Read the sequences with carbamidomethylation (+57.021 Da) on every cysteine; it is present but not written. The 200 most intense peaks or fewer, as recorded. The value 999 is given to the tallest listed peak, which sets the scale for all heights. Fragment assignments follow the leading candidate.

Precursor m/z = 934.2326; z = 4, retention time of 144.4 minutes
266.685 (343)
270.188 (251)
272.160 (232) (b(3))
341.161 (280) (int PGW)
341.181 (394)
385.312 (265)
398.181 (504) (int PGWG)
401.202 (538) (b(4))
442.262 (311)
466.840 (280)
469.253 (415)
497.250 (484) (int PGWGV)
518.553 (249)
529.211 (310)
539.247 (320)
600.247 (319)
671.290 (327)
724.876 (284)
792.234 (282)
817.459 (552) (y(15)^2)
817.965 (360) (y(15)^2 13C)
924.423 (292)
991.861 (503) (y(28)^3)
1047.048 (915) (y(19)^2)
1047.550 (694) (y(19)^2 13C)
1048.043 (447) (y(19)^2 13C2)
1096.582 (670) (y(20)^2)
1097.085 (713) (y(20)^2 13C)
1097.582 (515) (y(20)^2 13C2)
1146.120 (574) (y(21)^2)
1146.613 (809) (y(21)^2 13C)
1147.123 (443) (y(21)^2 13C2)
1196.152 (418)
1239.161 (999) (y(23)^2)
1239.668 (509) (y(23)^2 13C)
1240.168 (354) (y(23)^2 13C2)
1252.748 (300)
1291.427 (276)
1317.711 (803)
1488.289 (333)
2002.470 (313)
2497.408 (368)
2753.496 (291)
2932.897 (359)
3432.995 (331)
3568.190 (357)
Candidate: SALESCIPGWGVSVVVGWTDLHDISTRPGQLIAGR
Probability correct: 60%
Other candidates: other (40%)

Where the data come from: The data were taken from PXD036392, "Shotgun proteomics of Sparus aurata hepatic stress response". Species: Sparus aurata. Recorded for this sample: material: liver; trial: net handling; time: 45 days. The proteins had been digested by trypsin. Acquired on Q Exactive.